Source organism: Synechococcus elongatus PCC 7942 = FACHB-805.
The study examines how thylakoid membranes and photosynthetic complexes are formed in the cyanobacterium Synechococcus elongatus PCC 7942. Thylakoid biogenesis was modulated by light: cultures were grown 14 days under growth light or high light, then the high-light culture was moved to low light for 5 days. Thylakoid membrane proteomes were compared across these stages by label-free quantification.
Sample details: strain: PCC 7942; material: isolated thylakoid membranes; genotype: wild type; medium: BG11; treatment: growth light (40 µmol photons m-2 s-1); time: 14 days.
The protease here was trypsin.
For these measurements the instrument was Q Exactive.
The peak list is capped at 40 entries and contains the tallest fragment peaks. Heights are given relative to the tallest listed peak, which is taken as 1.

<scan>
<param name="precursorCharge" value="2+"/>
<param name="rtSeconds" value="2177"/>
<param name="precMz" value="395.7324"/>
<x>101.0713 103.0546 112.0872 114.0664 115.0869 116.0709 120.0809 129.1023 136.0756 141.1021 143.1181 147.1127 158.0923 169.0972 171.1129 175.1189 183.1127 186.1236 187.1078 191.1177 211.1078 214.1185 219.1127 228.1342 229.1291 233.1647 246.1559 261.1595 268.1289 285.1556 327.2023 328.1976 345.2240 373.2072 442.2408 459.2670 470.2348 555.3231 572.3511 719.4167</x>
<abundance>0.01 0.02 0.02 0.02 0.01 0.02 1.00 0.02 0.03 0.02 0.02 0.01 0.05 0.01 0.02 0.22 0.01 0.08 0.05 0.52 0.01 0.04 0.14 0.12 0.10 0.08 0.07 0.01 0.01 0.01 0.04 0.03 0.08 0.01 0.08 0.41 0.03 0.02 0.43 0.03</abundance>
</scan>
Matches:
#1 AFINVAR (prob. 99%)
Molecular formula: C36H59N11O9
Calculated monoisotopic mass: 789.4497 Da
Precursor mass error: +0.7 ppm
Share of listed intensity explained: 92%
Cleavages seen: 6 of 6
Source protein: Septum site-determining protein MinD (Synpcc7942_0896, Q31PU3)
Protein's organism: Synechococcus elongatus
Neutral mass: 789.450 Da
Annotated peaks: 175.1189 -> y1; 246.1559 -> y2; 345.2240 -> y3; 459.2670 -> y4; 572.3511 -> y5; 719.4167 -> y6; 219.1127 -> b2; 158.0923 -> y1-NH3; 229.1291 -> y2-NH3; 328.1976 -> y3-NH3; 442.2408 -> y4-NH3; 555.3231 -> y5-NH3; 191.1177 -> a2; 143.1181 -> internal-VA-CO; 171.1129 -> internal-VA; 186.1236 -> internal-NV-CO; 214.1185 -> internal-NV; 228.1342 -> internal-IN; 233.1647 -> internal-FI-CO; 261.1595 -> internal-FI; 285.1556 -> internal-NVA; 327.2023 -> internal-INV; 112.0872 -> immonium R-NH3; 120.0809 -> immonium F